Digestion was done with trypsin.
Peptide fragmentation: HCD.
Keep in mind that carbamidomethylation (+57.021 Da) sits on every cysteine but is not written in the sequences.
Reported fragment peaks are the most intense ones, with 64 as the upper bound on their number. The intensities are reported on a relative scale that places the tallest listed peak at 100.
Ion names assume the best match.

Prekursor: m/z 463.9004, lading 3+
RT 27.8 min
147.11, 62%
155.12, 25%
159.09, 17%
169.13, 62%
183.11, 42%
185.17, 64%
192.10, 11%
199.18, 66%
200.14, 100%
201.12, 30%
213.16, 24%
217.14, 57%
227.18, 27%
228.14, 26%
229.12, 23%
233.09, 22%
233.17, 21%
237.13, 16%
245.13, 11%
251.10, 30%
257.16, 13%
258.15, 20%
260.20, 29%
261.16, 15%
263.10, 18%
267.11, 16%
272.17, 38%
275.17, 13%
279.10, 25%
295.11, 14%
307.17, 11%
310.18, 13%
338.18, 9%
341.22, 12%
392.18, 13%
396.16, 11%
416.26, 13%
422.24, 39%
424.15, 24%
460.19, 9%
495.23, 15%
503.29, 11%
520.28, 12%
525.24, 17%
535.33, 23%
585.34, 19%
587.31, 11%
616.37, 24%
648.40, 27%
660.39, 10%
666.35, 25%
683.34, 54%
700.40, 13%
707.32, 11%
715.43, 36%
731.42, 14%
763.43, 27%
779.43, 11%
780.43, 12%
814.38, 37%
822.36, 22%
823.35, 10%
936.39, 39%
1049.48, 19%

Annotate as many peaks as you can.
147.11 -> y1+; 200.14 -> a2+; 228.14 -> b2+; 310.18 -> y2+; 341.22 -> b3+; 460.19 -> y7-NH3++; 525.24 -> y8++; 666.35 -> b6-NH3+; 707.32 -> y5+; 936.39 -> y7+; 1049.48 -> y8+

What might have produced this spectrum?
NLILNDMEHYK
Probability correct: 99%
Runners-up: none close

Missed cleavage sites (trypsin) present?
None.

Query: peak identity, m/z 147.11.
For m/z 147.11, the assignment is y1+: the last residue (K), charge 1+.

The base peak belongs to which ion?
Peak at m/z 200.14, assigned a2+: the first 2 residues (NL), charge 1+, minus CO.